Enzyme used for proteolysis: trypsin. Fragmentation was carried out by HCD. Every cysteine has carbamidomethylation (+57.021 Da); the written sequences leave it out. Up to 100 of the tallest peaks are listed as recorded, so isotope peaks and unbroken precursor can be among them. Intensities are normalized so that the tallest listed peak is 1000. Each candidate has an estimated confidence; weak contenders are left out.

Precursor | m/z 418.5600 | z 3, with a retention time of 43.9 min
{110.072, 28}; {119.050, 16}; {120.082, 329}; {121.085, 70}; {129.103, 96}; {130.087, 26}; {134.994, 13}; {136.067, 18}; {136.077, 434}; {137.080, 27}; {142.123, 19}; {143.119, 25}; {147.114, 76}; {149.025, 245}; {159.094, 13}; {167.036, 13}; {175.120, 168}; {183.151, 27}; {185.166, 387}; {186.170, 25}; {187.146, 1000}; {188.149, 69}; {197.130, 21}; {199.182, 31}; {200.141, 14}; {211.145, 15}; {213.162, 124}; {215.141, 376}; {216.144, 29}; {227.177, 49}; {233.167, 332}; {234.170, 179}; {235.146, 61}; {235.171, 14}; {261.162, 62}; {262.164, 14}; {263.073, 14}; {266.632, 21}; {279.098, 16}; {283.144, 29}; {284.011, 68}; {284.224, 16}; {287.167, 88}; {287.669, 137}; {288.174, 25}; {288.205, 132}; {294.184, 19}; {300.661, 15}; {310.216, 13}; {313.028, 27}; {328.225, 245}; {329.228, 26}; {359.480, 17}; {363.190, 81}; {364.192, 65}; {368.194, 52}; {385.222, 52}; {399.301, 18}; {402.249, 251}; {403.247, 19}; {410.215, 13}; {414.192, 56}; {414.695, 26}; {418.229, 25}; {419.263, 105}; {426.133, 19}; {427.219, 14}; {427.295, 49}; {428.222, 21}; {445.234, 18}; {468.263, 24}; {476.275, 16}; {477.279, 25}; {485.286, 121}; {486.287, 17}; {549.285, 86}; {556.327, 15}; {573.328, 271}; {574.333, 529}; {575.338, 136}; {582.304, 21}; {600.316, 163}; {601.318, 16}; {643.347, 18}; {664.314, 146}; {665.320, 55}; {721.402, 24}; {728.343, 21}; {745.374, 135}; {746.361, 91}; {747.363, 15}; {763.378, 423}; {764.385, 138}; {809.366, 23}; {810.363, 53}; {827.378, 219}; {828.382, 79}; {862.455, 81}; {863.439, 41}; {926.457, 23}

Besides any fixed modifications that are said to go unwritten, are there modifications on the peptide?
Yes, record oxidation on M7.

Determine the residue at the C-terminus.
The residue is arginine (R).

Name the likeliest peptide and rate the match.
TLLVYDM[+15.9949]NLR, confident

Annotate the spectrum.
175.120	y1
288.205	y2
402.249	y3
549.285	y4
664.314	y5
827.378	y6
414.192	y6 2+
215.141	b2
328.225	b3
427.295	b4
385.222	y3-NH3
485.286	y4-CH4SO
266.632	y4-NH3 2+
600.316	y5-CH4SO
763.378	y6-CH4SO
809.366	y6-H2O
197.130	b2-H2O
310.216	b3-H2O
187.146	a2
399.301	a4
185.166	int(LV-CO)
199.182	int(LL-CO)
213.162	int(LV)
227.177	int(LL)
263.073	int(DM[+15.9949])
279.098	int(YD)
136.077	imm. Y
137.080	imm. Y isotope
186.170	int(LV-CO) isotope
188.149	a2 isotope
216.144	b2 isotope
329.228	b3 isotope
414.695	y6 2+ isotope
486.287	y4-CH4SO isotope
601.318	y5-CH4SO isotope
665.320	y5 isotope
764.385	y6-CH4SO isotope
828.382	y6 isotope

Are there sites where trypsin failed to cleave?
None present.

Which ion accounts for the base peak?
m/z 187.146 is identified as a2, representing the first 2 residues (TL), charge 1+, minus CO.